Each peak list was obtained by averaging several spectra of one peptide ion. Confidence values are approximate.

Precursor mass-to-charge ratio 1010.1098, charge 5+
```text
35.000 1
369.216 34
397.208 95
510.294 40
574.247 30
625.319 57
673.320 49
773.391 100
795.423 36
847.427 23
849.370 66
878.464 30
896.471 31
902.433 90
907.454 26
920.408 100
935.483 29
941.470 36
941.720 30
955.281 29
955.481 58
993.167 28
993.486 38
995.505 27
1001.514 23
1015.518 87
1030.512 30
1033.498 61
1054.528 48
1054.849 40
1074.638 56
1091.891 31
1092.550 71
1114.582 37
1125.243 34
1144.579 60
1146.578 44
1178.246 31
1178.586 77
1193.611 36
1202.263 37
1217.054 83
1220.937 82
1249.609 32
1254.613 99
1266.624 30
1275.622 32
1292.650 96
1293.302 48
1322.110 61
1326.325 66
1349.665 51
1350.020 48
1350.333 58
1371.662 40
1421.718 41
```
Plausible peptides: {"FEPEAVIDVATLTGAC[Carbamidomethyl]VIALGHHITGLMANHNPLAHELIAASEQSGDR": 0.90}
Elemental formula: C219H349N63O70S2
From protein: Cytosol aminopeptidase (pepA, P68767)
Location: 369-416
Residues whose order the peaks leave open: F1-P3, E4-A5, I7-V9, A10-L12, G14-A15, C16-V17, I18-A19, L20-I24, T25-N32, P33-H36, A41-R48
What each peak is: 397.208 -> int PEAV, 510.294 -> int PEAVI, 574.247 -> b5, 625.319 -> int PEAVID, 673.320 -> b6, 847.427 -> y16(2+), 849.370 -> y8, 920.408 -> y9, 935.483 -> y45(5+), 1030.512 -> y29(3+), 1033.498 -> y10, 1091.891 -> y31(3+), 1146.578 -> y11, 1178.246 -> y33(3+), 1178.586 -> y22-18(2+), 1220.937 -> y35(3+), 1254.613 -> y36(3+), 1266.624 -> y24(2+), 1275.622 -> y12, 1349.665 -> y39(3+), 1350.020 -> y39(3+) isotope, 1350.333 -> y39(3+) 2nd isotope

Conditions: The sample under study is from Escherichia coli. Dissociation method: HCD.